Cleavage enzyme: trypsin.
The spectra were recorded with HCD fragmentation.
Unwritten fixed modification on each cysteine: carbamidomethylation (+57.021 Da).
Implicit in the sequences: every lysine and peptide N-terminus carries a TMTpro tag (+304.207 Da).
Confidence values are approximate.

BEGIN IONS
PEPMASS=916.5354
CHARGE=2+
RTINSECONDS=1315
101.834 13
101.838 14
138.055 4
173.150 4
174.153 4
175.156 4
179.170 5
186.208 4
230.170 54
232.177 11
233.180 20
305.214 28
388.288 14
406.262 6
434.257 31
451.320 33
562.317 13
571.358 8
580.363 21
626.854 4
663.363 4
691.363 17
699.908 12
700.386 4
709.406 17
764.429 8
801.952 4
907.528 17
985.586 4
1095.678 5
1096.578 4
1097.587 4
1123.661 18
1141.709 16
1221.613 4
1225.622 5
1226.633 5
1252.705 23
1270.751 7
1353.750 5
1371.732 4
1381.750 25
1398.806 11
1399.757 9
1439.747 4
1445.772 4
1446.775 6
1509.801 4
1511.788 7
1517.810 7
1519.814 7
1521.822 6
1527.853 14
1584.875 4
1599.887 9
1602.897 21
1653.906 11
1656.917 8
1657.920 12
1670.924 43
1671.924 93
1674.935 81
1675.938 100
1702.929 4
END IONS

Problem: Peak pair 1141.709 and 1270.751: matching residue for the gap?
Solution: Gap: 129.042 | Match: glutamate (E) | Residue mass: 129.043

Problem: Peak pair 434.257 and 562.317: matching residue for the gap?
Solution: Gap 128.060: glutamine (Q), residue mass 128.059.

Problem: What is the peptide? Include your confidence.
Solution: EQEKEEK
ID confidence: confident, 99%
Could also be: none

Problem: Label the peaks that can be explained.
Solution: 305.214 = intact tag, 406.262 = a1, 434.257 = b1, 451.320 = y1, 562.317 = b2, 571.358 = y4++, 580.363 = y2, 626.854 = b5++, 663.363 = a3, 691.363 = b3, 699.908 = y6++, 709.406 = y3, 907.528 = prec-H2O++, 1123.661 = b4, 1141.709 = y4, 1252.705 = b5, 1270.751 = y5, 1353.750 = a6, 1381.750 = b6, 1398.806 = y6